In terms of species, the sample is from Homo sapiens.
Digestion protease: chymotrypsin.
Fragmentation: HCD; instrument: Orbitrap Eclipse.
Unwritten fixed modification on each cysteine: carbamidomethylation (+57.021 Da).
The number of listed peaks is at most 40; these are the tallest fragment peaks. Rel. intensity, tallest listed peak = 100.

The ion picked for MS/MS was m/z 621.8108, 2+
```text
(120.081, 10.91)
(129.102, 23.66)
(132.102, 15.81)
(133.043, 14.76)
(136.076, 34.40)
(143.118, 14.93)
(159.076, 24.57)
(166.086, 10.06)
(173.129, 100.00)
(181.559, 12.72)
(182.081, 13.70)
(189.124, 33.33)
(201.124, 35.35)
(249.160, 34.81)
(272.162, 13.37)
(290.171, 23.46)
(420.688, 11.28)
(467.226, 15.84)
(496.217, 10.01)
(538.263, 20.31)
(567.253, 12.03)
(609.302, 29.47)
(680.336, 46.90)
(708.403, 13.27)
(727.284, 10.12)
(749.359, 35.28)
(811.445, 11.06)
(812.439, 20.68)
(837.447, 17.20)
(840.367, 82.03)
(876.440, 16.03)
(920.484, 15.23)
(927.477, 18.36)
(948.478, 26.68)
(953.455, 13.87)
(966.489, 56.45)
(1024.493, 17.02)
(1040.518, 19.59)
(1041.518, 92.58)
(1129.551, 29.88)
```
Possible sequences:
- ISHEAAACITGL [99%]
Modifications: only the fixed ones | Molecular formula: C52H87N15O18S | Error: -0.3 ppm | Intensity explained: 47% | Cleavages seen: 9 of 11 | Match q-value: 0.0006 | Protein's organism: Homo sapiens | Precursor neutral mass: 1241.607 Da | Peptide ends: one end was not made by the enzyme
Fragment matches: 132.102 (y1+), 133.043 (Imm-C(cam)), 159.076 (TG internal), 173.129 (a2+), 189.124 (y2+), 201.124 (b2+), 272.162 (y3-H2O+), 290.171 (y3+), 420.688 (b8++), 467.226 (b4+), 538.263 (b5+), 609.302 (b6+), 680.336 (b7+), 840.367 (b8+), 953.455 (b9+), 1024.493 (y10-H2O+)